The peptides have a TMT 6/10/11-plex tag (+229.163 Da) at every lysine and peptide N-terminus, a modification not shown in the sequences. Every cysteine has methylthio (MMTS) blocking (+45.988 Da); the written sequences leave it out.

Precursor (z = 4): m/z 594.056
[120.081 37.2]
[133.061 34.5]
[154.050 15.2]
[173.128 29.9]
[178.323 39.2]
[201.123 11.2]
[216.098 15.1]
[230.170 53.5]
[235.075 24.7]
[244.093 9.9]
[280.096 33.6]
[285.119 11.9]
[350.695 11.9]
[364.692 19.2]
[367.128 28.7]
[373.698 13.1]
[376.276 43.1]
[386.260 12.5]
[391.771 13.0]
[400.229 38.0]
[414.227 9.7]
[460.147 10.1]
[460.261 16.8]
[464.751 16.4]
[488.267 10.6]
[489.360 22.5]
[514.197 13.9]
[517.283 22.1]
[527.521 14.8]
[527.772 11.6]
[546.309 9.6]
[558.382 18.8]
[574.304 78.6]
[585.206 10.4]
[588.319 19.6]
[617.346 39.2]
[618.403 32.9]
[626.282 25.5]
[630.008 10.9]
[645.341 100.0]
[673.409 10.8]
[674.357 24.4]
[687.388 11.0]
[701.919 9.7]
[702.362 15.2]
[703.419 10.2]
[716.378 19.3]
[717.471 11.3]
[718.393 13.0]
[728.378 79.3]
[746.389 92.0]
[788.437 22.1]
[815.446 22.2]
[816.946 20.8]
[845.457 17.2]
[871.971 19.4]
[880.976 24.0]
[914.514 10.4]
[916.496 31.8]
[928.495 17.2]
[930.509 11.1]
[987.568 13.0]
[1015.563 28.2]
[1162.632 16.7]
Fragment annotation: {"133.061": "y1", "280.096": "y2", "367.128": "y3", "514.197": "y4", "460.261": "b2", "517.283": "b3", "574.304": "b4", "645.341": "b5", "746.389": "b6", "845.457": "b7", "701.919": "b10 2+", "816.946": "b12 2+", "880.976": "b13 2+", "930.509": "b14 2+", "216.098": "y2-CH4SO", "728.378": "b6-H2O", "928.495": "b8-H2O", "871.971": "b13-H2O 2+", "546.309": "a4", "617.346": "a5", "718.393": "a6", "173.128": "internal TV-CO", "201.123": "internal TV", "235.075": "internal SM(ox)", "244.093": "internal DQ", "558.382": "internal TVK", "588.319": "internal KDD", "673.409": "internal TVKD", "687.388": "internal VKDD", "716.378": "internal KDDQ", "120.081": "imm F", "230.170": "cleaved tag"}
Peptide: TEGGATVTVKDDQVFSM(ox)N
Assignment confidence: high
Modified residues: oxidation on M17; Matched intensity: 61%; Bonds covered: 13 of 17; From protein: Myosin-4 (Myh4, Q5SX39); Position in protein: 64-81; Protein's organism: Mus musculus; Precursor neutral mass: 2372.195 Da; Order taken from the database: T1-E2, T8-K10

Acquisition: Sample organism: Mus musculus. Sample details: strain: C57BL/6J; material: quadriceps muscle; extract: TiO2 phosphopeptide enrichment (acetyl-lysine flow-through); sex: male; mixed groups: young, aged, aged + Corylin, pooled reference. Digestion: trypsin. Tandem mass spectra were obtained on Orbitrap Fusion Lumos.